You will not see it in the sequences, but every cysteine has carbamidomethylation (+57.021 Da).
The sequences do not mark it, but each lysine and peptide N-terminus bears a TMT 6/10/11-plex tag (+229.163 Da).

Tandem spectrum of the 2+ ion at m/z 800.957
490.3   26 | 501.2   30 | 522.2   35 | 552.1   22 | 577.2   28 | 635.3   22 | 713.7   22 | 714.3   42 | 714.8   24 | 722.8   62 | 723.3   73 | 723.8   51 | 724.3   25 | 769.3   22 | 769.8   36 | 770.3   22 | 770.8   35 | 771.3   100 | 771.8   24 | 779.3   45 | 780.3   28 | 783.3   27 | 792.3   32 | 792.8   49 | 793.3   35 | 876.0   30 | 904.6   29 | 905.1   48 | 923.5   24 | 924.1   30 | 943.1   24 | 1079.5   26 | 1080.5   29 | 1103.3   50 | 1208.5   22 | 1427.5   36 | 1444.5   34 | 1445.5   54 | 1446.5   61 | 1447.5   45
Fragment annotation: 1079.5 is y7+; 1208.5 is y8+ +E; 522.2 is b2+ +YE; 635.3 is b3+ +L; 793.3 is b5+ +TG; 792.3 is precursor-H2O++; 792.8 is precursor-NH3++
ID: YELTGKFER
Probability correct: 90%
Competing matches: n/a
Modifications: only the fixed ones
Formula: C68[13C]8H119N15[15N]2O20
Calculated monoisotopic mass: 1599.9026 Da
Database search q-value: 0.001

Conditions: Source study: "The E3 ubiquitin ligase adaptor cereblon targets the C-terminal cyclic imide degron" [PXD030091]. Organisms in this study: Homo sapiens and Bos taurus. Recorded for this sample: strain: MM.1S; material: cells. Protease: trypsin. MS/MS on Orbitrap Fusion Lumos, fragmentation by CID. Fragment m/z values are accurate only to about 0.5.